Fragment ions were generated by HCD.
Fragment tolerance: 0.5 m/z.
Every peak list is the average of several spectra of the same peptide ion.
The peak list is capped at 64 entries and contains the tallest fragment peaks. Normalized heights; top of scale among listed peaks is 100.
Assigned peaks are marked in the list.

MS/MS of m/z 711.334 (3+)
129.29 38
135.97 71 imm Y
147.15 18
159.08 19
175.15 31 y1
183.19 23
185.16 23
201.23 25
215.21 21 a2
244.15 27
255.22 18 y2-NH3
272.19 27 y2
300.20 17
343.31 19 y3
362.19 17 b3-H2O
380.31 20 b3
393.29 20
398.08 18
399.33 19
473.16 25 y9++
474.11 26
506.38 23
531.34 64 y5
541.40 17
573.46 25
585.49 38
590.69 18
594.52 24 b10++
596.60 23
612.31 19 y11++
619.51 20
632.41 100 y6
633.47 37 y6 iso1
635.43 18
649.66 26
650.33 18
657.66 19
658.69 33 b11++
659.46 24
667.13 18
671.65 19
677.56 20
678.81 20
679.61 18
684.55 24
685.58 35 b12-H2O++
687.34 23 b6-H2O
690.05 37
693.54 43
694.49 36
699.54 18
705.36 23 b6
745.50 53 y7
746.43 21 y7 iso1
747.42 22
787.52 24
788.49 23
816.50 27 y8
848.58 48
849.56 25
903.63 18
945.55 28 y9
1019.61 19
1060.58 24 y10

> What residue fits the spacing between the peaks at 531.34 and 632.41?
Delta = 101.07; match: threonine (T) (residue mass 101.05).

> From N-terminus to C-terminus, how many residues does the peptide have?
19 residues long.

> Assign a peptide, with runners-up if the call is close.
* ELHTSHFGYDEALTGMAPR | 0.99

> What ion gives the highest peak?
The peak at m/z 632.41 is assigned to y6, which represents the last 6 residues (TGMAPR), charge 1+.

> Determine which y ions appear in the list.
y1, y2, y3, y5, y6, y7, y8, y9, y10 and y11.

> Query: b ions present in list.
b3, b6, b10 and b11.

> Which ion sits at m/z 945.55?
The ion observed at m/z 945.55 is y9. It represents the last 9 residues (EALTGMAPR), charge 1+.